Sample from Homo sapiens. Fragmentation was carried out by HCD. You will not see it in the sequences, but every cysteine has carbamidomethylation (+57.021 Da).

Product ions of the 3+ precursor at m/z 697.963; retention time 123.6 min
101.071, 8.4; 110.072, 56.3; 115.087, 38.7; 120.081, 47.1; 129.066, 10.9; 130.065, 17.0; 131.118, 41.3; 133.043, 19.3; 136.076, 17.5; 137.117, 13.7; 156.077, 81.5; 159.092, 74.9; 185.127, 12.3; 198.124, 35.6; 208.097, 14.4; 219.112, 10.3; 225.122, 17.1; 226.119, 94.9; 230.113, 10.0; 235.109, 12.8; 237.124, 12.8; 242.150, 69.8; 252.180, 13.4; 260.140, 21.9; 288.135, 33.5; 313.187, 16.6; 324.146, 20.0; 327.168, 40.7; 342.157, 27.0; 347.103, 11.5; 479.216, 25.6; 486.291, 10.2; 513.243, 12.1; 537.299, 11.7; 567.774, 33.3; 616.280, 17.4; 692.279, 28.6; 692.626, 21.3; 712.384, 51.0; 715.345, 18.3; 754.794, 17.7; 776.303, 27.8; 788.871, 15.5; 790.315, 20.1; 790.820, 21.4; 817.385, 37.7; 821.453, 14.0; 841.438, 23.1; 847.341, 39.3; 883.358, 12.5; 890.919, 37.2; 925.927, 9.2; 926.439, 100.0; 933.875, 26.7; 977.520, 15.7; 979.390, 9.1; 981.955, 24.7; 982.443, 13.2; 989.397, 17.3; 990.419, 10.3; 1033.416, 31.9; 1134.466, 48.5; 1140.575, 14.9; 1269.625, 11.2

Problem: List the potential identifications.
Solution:
#1 PQTWADCVTWACHHWH (prob. 99%)

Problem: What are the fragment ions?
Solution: 101.071: immonium Q, 110.072: immonium H, 133.043: immonium C(cam), 156.077: y1+, 159.092: immonium W, 198.124: a2+, 226.119: b2+, 230.113: int QT, 260.140: int TW-CO, 288.135: int TW, 324.146: y2-H2O+, 327.168: b3+, 342.157: y2+, 347.103: int ADC, 479.216: y3+, 513.243: b4+, 616.280: y4+, 692.279: p-NH3+++, 754.794: y11++, 776.303: y5+, 790.315: y12++, 790.820: y12++ isotope, 847.341: y6+, 883.358: y13++, 933.875: y14++, 989.397: y15-NH3++, 1033.416: y7+, 1134.466: y8+

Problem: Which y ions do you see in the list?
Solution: y1, y2, y3, y4, y5, y6, y7, y8, y11, y12, y13 and y14.

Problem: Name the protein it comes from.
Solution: Ubiquitin-like modifier-activating enzyme 1 (UBA1, P22314), residues 700 to 715.

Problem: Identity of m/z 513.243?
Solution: The m/z 513.243 peak is b4+, meaning the first 4 residues (PQTW), charge 1+.